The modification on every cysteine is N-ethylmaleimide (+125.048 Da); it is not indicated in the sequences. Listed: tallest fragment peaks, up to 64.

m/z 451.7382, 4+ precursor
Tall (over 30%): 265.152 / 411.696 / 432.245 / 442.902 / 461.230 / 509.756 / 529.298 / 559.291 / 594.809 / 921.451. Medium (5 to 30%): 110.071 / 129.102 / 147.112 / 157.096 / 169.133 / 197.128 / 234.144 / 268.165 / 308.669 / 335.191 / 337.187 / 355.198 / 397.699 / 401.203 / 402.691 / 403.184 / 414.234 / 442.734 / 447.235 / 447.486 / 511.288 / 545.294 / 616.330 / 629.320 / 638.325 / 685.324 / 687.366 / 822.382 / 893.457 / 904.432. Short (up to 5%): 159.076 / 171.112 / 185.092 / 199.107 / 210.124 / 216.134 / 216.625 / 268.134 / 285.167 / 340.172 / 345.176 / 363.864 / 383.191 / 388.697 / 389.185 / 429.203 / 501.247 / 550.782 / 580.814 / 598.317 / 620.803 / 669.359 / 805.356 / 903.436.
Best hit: QRPSSEHVPVASPPTSK - confident, 99%
Explained intensity: 89%
Backbone bonds with an ion: 12 of 16
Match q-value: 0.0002
Measured neutral mass: 1802.924 Da
Residues whose order the peaks leave open: Q1-R2, P3-E6
Ions assigned:
461.230	b8(2+)
529.298	y5
432.245	y4
411.696	b7(2+)
559.291	b10(2+)
921.451	b8
265.152	y5(2+)
509.756	b9(2+)
594.809	b11(2+)
629.320	b12-18(2+)
447.235	prec-18(4+)
169.133	internal VP-28
616.330	y6
685.324	b6
268.165	internal PVA
893.457	a8
822.382	b7
197.128	internal VP
234.144	y2
110.071	imm(H)
335.191	y3
414.234	y4-18
687.366	y7
638.325	b12(2+)
355.198	internal PVAS
402.691	b7-18(2+)
157.096	internal PS-28
511.288	y5-18
904.432	b8-17
129.102	y1-18
403.184	b7-17(2+)
308.669	y6(2+)
447.486	prec-17(4+)
147.112	y1
383.191	internal SPPT
216.134	y2-18
903.436	b8-18
199.107	internal PT
216.625	y4(2+)
550.782	b10-17(2+)
340.172	b9(3+)
669.359	y7-18
285.167	b2
598.317	y6-18
185.092	internal PS
501.247	b9-17(2+)
171.112	internal VA
805.356	b7-17
159.076	internal AS

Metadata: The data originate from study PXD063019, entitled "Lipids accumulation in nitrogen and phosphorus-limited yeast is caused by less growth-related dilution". Species listed for the study: Yarrowia lipolytica and Rhodotorula toruloides. Conditions of this sample: strain: IFO0880; material: cells; method: label-free data-dependent acquisition, Orbitrap Fusion Lumos. Digestion enzyme: trypsin. Fragmentation: HCD.